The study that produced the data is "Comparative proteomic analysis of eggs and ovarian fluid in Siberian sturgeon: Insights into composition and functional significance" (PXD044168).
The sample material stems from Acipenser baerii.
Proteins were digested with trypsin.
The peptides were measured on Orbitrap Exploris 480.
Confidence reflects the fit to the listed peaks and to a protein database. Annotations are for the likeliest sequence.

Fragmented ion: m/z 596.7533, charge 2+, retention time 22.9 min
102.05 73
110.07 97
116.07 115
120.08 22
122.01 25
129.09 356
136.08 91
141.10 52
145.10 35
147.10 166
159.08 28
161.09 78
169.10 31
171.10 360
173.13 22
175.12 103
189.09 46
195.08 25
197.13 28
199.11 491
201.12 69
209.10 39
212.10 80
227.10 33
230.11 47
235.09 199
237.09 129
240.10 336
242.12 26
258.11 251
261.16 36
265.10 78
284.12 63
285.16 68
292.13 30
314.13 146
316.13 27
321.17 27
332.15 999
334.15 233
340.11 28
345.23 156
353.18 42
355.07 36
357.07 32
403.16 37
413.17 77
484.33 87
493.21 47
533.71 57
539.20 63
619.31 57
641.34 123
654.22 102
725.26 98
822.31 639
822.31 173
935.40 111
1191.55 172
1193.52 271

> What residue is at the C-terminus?
Lysine, symbol K.

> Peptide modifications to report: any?
Yes, report methylthio (MMTS) blocking on C8.

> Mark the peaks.
a(1) 102.05
a(2) 230.11
b(2)-H2O 240.10
b(2) 258.11
y(2) 261.16
PAD internal 284.12
b(3)-H2O 353.18
PADE internal 413.17
y(4) 539.20
y(5) 654.22
y(6) 725.26
y(7) 822.31
y(8) 935.40

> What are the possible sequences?
EQLPADEC(+45.99)NK
Match confidence: very strong